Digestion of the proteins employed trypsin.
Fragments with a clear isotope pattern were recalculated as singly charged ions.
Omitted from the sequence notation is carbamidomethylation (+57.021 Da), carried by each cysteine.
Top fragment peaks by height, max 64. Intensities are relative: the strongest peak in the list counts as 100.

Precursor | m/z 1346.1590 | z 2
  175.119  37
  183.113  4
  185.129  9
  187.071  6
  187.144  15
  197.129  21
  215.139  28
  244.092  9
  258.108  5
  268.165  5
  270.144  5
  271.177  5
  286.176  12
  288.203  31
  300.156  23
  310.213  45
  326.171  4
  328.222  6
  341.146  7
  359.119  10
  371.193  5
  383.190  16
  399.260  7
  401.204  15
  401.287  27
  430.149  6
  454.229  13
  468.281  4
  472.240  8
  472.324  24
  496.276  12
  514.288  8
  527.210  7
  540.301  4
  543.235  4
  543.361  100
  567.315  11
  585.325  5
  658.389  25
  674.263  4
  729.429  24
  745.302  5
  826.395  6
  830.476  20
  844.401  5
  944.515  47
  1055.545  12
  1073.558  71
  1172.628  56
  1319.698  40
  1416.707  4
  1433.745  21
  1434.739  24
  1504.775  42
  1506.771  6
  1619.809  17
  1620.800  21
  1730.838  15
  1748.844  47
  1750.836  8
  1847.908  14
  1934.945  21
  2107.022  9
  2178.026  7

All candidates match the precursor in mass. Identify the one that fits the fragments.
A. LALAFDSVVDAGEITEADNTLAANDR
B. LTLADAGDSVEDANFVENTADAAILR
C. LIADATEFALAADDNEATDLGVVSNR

It's B: LTLADAGDSVEDANFVENTADAAILR. Ion types: b and y; matched: 2 for A, 25 for B and 3 for C.

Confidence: 0.99
Ions assigned:
543.361 → y5
1073.558 → y10
1172.628 → y11
944.515 → y9
1748.844 → y16
310.213 → b3-H2O
1504.775 → y14
1319.698 → y12
175.119 → y1
288.203 → y2
215.139 → b2
401.287 → y3
658.389 → y6
472.324 → y4
729.429 → y7
1434.739 → y13 M+1
300.156 → int(LAD)
1934.945 → y18
1620.800 → y15 M+1
197.129 → b2-H2O
1433.745 → y13
830.476 → y8
1619.809 → y15
401.204 → int(TLAD)
187.144 → a2
1730.838 → y16-H2O
1847.908 → y17
1055.545 → y10-H2O
496.276 → b5-H2O
286.176 → int(TLA)
567.315 → b6-H2O
359.119 → int(DAGD)
185.129 → int(LA)
244.092 → int(EN)
514.288 → b5
399.260 → b4
2178.026 → y21
328.222 → b3
187.071 → int(AD)
826.395 → b9-H2O
258.108 → int(ADA)
844.401 → b9
271.177 → y2-NH3
371.193 → int(LADA)
585.325 → b6
268.165 → int(TLA-H2O)
1416.707 → y13-NH3